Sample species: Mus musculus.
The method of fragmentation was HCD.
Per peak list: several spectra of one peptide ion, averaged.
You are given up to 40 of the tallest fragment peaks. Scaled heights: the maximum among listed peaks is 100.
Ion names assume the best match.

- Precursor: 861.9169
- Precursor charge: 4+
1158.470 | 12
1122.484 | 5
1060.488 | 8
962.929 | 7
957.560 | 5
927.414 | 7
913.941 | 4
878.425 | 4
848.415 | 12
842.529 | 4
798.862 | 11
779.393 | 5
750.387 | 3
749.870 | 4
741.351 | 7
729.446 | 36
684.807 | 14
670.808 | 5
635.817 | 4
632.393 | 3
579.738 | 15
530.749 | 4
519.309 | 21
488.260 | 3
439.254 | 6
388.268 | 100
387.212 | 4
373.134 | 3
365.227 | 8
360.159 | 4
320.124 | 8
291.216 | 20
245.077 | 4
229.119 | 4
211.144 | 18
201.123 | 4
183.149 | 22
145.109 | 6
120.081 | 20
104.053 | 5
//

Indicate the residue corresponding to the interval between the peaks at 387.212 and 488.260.
The two peaks differ by 101.048; this matches threonine (T), residue mass 101.048.

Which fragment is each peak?
291.216	y1 +K[+144.1021]
388.268	y2 +P
519.309	y3 +M
632.393	y4 +I
729.446	y5 +P
365.227	y5++
842.529	y6 +L
957.560	y7 +D
387.212	b3 +[+144.1021]-NGA
488.260	b4 +T
779.393	b7 +GPH
1158.470	b10 +S[+79.9663]PD
579.738	b10++
684.807	b12++ +PL
741.351	b13++ +L
798.862	b14++ +D
927.414	b16++ +EQ
962.929	b17++ +A
1122.484	b20++ +FGD
848.415	b8-H3PO4
1060.488	b10-H3PO4
530.749	b10-H3PO4++
635.817	b12-H3PO4++
749.870	b14-H3PO4++
878.425	b16-H3PO4++
913.941	b17-H3PO4++
183.149	int. PL-CO
201.123	int. LD-CO
211.144	int. PL
229.119	int. LD
245.077	int. DE
320.124	int. FGD
360.159	int. DLM
373.134	int. DEQ
439.254	int. DPLL
104.053	immonium M
120.081	immonium F
145.109	intact tag

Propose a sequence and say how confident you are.
[+144.1021]-NGATGPHS[+79.9663]PDPLLDEQAFGDLMDLPIMPK[+144.1021]
Estimated confidence: high, 99%
Also possible: n/a